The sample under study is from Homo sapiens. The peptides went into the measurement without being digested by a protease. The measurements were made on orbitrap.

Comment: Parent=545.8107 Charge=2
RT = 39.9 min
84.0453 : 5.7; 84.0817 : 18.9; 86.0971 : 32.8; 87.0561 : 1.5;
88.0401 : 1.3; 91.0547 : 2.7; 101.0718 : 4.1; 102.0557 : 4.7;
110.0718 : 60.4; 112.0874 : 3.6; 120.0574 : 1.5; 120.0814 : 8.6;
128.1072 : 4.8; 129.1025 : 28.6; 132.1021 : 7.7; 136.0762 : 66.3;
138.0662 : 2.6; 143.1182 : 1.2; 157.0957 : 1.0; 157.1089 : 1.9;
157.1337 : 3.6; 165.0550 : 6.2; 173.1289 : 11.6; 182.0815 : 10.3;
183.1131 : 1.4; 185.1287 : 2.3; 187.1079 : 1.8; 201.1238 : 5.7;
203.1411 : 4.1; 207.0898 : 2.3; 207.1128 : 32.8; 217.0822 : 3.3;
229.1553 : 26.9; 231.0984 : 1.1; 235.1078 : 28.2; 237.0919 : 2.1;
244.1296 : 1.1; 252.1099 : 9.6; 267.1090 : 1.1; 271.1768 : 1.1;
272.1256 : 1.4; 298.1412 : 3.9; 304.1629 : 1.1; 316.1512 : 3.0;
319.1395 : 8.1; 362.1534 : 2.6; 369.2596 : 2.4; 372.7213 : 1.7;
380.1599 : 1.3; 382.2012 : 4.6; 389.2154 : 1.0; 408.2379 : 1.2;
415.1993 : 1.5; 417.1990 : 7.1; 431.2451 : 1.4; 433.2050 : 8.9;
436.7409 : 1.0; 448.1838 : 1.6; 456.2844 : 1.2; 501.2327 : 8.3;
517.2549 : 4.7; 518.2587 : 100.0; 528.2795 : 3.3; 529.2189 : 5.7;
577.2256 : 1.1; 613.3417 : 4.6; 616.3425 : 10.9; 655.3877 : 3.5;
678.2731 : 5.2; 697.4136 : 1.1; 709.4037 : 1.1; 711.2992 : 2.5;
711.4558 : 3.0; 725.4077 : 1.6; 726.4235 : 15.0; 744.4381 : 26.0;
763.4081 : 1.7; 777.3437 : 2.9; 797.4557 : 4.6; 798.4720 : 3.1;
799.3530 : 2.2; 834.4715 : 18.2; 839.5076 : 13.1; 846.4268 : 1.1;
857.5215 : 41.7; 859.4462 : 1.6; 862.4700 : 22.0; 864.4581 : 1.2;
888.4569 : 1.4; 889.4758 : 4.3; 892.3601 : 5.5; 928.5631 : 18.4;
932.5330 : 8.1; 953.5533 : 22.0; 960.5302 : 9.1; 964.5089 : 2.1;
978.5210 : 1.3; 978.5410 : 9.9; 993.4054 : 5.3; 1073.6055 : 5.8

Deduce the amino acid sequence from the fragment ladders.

From precursor m/z 545.8107 and charge 2+, the neutral mass comes to 1089.607 Da.

y series | from C-terminus | start H2O + H+ (19.018):
y1 132.1021: +113.0843 = L/I
y2 229.1553: +97.0532 = P
y4 456.2844: +227.1291 = a mass that would fit A + R, or L/I + N, or Q + V
y6 711.4558: +255.1714 = a mass that would fit R + V
y7 839.5076: +128.0518 = Q
y8 953.5533: +114.0457 = N
Delta mass, final y ion to intact peptide (MH+): 137.06 = H

b series, reading in from the N-terminus, initial value a proton (1.007):
b2 252.1099: +251.1026 = a mass that would fit H + N
b? 763.4081: +511.2982 = a gap that this step does not resolve
b? 862.4700: +99.0619 = V
Beyond the last b ion, up to the whole peptide (MH+, less water): 210.13 = a mass that would fit L/I + P

From b 763.4081, y 456.2844 and the neutral mass: 128.07 = Q

Combined: HNQ[255.1714]QVPL. These steps give only the mass of each gap. Leu and Ile weigh the same, so both are written L.

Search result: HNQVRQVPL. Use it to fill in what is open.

VR accounts for the 255.1714 gap (calc. 255.170).
Total: 1089.604 Da calculated, 1089.607 Da from the precursor.

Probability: 99%
Assignments: Q-NH3 immonium 84.0453, L/I immonium 86.0971, N immonium 87.0561, Q immonium 101.0718, H immonium 110.0718, R-NH3 immonium 112.0874, y1 132.1021, y2 229.1553, b2 252.1099, b3-H2O 362.1534, b6++ 382.2012, y4 456.2844, y6 711.4558, b6 763.4081, a7 834.4715, y7 839.5076, b7 862.4700, y8 953.5533